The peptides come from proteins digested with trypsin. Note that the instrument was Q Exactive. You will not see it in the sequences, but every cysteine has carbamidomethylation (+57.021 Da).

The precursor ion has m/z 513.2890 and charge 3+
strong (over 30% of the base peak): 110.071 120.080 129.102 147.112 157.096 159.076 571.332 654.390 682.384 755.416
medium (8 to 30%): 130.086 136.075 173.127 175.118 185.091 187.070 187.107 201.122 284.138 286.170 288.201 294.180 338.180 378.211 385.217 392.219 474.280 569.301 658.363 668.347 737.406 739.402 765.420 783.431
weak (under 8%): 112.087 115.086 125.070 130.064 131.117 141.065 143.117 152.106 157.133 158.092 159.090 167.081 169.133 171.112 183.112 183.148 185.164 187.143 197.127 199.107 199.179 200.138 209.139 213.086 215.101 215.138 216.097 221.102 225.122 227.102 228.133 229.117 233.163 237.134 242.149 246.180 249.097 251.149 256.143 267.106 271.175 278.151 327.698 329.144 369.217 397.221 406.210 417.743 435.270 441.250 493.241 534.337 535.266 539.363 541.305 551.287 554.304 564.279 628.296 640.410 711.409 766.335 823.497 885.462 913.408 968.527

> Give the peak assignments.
{"175.118": "y1", "288.201": "y2", "474.280": "y3", "571.332": "y4", "286.170": "y4^2", "658.363": "y5", "755.416": "y6", "378.211": "y6^2", "229.117": "b2", "385.217": "b3", "569.301": "b5", "682.384": "b6", "783.431": "b7", "392.219": "b7^2", "158.092": "y1-NH3", "271.175": "y2-NH3", "554.304": "y4-NH3", "737.406": "y6-H2O", "551.287": "b5-H2O", "765.420": "b7-H2O", "201.122": "a2", "541.305": "a5", "654.390": "a6", "157.096": "int. PS-CO", "167.081": "int. PS-H2O", "171.112": "int. TP-CO", "185.091": "int. PS", "187.143": "int. LT-CO", "197.127": "int. LT-H2O", "199.107": "int. TP", "215.138": "int. LT", "256.143": "int. PW-CO", "284.138": "int. PW", "397.221": "int. PWL", "112.087": "immonium R-NH3", "159.090": "immonium W"}

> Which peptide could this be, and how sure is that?
#1 DLRPSLTPSPWLR - 0.99

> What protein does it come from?
Phosphoribosylformylglycinamidine synthase (PFAS, A0A671VX58), residues 1357 to 1369.

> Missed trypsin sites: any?
No site was missed.

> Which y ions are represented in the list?
y1, y2, y3, y4, y5 and y6.